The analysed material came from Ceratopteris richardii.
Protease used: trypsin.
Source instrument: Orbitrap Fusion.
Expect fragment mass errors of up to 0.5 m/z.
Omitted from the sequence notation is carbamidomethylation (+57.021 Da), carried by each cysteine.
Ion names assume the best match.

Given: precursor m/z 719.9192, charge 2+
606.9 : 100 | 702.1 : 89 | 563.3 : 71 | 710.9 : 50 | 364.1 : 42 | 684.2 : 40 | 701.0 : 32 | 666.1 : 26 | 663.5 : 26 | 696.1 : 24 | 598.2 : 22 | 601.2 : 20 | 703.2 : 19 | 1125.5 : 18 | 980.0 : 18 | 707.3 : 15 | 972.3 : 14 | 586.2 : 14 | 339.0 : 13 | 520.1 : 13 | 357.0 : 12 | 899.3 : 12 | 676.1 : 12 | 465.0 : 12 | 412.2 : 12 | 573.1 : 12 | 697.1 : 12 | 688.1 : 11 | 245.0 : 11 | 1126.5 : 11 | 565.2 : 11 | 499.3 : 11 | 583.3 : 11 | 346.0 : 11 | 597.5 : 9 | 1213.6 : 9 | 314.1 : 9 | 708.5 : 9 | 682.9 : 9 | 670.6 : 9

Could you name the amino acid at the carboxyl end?
Lysine [K].

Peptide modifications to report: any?
No.

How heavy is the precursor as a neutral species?
The m/z less the proton mass (1.00728), all multiplied by 2, is 1437.824 Da.

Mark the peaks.
314.1 -> b3, 520.1 -> y4, 563.3 -> y10++, 606.9 -> y11++, 663.5 -> y12++, 707.3 -> b7-H2O, 708.5 -> b7-H2O 13C, 710.9 -> precursor-H2O++, 899.3 -> y8, 1125.5 -> y10, 1126.5 -> y10 13C

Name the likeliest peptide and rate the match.
LLSPEGKPPPYLK
Estimated confidence: very strong, 99%

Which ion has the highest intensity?
What appears at m/z 606.9 is y11++, namely the last 11 residues (SPEGKPPPYLK), charge 2+.

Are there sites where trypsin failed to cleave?
None were missed.

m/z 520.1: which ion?
The peak at m/z 520.1 is assigned to y4, which represents the last 4 residues (PYLK), charge 1+.